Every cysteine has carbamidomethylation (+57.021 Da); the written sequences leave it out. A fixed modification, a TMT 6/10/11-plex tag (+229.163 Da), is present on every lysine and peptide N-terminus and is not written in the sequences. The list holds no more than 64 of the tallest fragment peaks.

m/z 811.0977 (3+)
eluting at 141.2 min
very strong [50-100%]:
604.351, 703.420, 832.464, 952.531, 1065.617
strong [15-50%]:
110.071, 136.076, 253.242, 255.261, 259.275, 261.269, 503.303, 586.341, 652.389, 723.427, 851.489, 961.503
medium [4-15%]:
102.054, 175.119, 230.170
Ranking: {"SSVTVEEQNYLTQAHNLLR": "99%"}
Modified residues: only the fixed ones
Elemental formula: C102[13C]4H172N29[15N]O35
Error: +0.3 ppm
Explained intensity: 89%
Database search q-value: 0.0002
Protein's organism: Mytilus galloprovincialis
Fragment ions:
175.119 y1 +R
652.389 y5
723.427 y6 +A
851.489 y7 +Q
952.531 y8 +T
1065.617 y9 +L
503.303 b3 +SSV
604.351 b4 +T
703.420 b5 +V
832.464 b6 +E
961.503 b7 +E
586.341 b4-H2O
102.054 E immonium
110.071 H immonium
136.076 Y immonium
230.170 cleaved tag

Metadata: Sample origin: Mytilus galloprovincialis. Sample conditions: run type: fraction series; material: gills; mixed conditions: control, solvent control (acetone) and TDCPP 10 µg/L at 7 and 28 days; extract: high pH reversed-phase peptide fraction; fraction: fraction 7. Proteins were proteolysed with trypsin. The mass spectrometer used for acquisition was LTQ Orbitrap Elite.